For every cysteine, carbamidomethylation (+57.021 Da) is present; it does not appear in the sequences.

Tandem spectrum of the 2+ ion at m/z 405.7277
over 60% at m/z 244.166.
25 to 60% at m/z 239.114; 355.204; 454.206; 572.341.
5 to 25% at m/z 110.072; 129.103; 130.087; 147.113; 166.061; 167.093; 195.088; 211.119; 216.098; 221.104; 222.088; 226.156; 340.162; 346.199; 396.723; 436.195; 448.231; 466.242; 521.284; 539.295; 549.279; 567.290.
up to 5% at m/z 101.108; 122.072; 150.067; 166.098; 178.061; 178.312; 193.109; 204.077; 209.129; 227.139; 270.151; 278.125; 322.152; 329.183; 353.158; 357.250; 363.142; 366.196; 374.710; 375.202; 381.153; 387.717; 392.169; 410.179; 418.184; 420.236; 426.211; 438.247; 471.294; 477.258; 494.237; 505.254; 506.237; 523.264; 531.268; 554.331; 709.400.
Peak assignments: 101.108 = immonium K, 110.072 = immonium H, 129.103 = y1-H2O, 130.087 = y1-NH3, 147.113 = y1, 211.119 = a2, 216.098 = int(TN), 221.104 = b2-H2O, 226.156 = y2-H2O, 227.139 = y2-NH3, 239.114 = b2, 244.166 = y2, 322.152 = b3-H2O, 329.183 = int(TNI), 340.162 = b3, 346.199 = y6-H2O²⁺, 353.158 = int(HTN), 355.204 = y6²⁺, 357.250 = y3, 396.723 = parent-H2O²⁺, 426.211 = a4, 436.195 = b4-H2O, 454.206 = b4, 466.242 = int(HTNI), 471.294 = y4, 539.295 = a5, 549.279 = b5-H2O, 554.331 = y5-H2O, 567.290 = b5, 572.341 = y5, 709.400 = y6
Best candidate: THTNIPK
Assignment confidence: 0.99
Mods: none
Mass error: +1.6 ppm
Share of listed intensity explained: 80%
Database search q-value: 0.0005
Termini: one end was not made by the enzyme
Order taken from the database: none

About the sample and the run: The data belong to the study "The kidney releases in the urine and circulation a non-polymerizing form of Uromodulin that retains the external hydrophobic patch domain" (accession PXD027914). The sample was obtained from Homo sapiens. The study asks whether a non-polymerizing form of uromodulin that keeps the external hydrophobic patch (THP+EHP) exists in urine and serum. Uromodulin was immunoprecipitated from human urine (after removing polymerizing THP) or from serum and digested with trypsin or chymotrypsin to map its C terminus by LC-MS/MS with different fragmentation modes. The sample: method: Orbitrap Fusion Lumos, trypsin digest, EThcD. The protease used was trypsin. Fragmentation technique: HCD.